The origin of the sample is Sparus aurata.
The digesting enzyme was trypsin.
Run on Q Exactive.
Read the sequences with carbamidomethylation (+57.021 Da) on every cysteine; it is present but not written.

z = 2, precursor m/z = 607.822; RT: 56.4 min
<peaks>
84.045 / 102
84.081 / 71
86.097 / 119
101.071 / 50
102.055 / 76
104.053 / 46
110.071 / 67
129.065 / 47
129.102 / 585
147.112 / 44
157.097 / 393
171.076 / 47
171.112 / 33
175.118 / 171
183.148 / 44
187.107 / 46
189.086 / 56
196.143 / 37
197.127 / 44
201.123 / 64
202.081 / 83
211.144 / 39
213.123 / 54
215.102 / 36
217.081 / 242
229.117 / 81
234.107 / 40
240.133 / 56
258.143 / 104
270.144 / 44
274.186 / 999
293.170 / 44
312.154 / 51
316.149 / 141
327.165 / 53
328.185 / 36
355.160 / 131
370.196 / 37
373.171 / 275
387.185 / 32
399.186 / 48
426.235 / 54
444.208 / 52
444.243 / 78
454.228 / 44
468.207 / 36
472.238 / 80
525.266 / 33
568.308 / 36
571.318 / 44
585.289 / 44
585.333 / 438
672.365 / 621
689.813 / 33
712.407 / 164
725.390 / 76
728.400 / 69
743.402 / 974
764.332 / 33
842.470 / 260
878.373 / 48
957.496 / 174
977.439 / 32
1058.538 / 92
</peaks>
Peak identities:
| m/z | ion |
|---|---|
| 175.118 | y1 |
| 274.186 | y2 |
| 585.333 | y5 |
| 672.365 | y6 |
| 743.402 | y7 |
| 842.470 | y8 |
| 957.496 | y9 |
| 1058.538 | y10 |
| 157.097 | b2 |
| 258.143 | b3 |
| 373.171 | b4 |
| 472.238 | b5 |
| 568.308 | y5-NH3 |
| 725.390 | y7-H2O |
| 240.133 | b3-H2O |
| 355.160 | b4-H2O |
| 454.228 | b5-H2O |
| 525.266 | b6-H2O |
| 129.102 | a2 |
| 444.243 | a5 |
| 171.112 | VA internal |
| 187.107 | DV-CO internal |
| 189.086 | TD-CO internal |
| 197.127 | PV internal |
| 201.123 | VT internal |
| 215.102 | DV internal |
| 217.081 | TD internal |
| 312.154 | PVD internal |
| 316.149 | VTD internal |
| 387.185 | TDVA internal |
| 399.186 | SPVD internal |
Match: GVTDVASPVDVR (99%)
Mods: none
Formula: C51H87N15O19
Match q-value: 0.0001
Protein match: Carboxypeptidase A1 (CPA1, A0A671V097)
Residues: 67-78
Protein's organism: Sparus aurata
Neutral mass: 1213.629 Da
Residues whose order the peaks leave open: G1-V2, P8-D10
Likely also present: REYWENVMPASGRPK, 3+, precursor 607.30. Ions: y1 147.112, y7 712.407, b5 764.332, b6 878.373, b7 977.439